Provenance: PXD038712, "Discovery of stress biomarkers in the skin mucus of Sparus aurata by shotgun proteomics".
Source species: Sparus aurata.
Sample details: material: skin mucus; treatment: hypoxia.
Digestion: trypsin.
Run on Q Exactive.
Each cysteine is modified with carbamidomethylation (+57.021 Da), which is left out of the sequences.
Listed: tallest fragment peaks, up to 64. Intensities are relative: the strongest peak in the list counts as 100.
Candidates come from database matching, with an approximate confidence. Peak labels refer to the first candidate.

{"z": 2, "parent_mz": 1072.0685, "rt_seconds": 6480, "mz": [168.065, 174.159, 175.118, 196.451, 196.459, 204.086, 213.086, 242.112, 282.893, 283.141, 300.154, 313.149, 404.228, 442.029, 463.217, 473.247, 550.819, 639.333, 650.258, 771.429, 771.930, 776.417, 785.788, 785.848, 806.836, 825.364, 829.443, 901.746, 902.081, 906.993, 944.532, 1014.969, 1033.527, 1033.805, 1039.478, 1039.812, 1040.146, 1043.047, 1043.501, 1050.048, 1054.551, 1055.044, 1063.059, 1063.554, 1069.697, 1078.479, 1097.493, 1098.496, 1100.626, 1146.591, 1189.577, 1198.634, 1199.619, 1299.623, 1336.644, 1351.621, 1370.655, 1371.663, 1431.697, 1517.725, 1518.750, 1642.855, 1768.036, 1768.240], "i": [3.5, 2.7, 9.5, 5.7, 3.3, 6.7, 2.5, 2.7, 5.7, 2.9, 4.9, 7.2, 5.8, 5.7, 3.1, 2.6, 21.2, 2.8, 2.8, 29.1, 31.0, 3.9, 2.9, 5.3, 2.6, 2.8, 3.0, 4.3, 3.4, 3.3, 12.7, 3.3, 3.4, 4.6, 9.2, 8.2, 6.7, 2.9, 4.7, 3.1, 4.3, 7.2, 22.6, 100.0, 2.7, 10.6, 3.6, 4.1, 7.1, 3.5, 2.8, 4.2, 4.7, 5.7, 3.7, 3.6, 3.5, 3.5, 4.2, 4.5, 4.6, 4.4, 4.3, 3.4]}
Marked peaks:
175.118 y1
944.532 y9
1100.626 y10
550.819 y10(2+)
771.429 y14(2+)
906.993 y17(2+)
1043.501 b10
1199.619 b11
1198.634 y11-NH3
213.086 b2-NH3
313.149 b3-H2O
1336.644 b13-NH3
1063.059 parent-H2O(2+)
1063.554 parent-NH3(2+)
771.930 y14(2+) iso1
Possible identities:
1) QTTVGDVNIDRPGIFNIAGR	0.90
Modifications: none | Elemental formula: C92H151N29O30 | Calculated mass: 2142.1182 Da | Cleavages seen: 5 of 19 | Protein match: Diazepam binding inhibitor, acyl-CoA binding protein (LOC115576979, A0A671YYQ8) | Residues: 33-52